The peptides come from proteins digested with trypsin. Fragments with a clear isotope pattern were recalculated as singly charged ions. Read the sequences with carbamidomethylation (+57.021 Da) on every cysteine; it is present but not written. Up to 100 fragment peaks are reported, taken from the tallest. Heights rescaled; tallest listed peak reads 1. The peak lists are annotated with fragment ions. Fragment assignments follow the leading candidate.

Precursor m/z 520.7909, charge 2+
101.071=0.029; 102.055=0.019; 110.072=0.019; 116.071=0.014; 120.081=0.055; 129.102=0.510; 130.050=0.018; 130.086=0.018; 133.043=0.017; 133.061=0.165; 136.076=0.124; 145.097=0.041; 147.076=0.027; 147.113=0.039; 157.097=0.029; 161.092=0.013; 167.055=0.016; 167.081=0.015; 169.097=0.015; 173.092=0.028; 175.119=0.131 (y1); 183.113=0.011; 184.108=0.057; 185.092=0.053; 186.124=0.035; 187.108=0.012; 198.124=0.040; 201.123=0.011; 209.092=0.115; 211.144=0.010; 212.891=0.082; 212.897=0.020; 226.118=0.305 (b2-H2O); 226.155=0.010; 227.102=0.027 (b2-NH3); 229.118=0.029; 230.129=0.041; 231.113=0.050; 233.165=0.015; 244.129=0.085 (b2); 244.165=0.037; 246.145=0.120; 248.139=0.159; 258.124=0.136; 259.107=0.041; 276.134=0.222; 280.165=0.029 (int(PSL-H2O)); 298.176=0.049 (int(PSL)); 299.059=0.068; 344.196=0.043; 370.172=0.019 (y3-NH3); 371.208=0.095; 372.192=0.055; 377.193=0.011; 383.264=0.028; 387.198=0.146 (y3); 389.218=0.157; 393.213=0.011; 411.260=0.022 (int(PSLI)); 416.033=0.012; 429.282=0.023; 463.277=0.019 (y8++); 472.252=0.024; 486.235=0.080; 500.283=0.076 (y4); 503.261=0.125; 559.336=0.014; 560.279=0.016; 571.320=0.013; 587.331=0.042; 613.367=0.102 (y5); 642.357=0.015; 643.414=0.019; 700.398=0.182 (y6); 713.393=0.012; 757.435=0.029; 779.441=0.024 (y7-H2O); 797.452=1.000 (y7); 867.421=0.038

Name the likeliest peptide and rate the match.
DKPSLIPDR (confidence 99%)

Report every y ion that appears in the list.
y1, y3, y4, y5, y6, y7 and y8.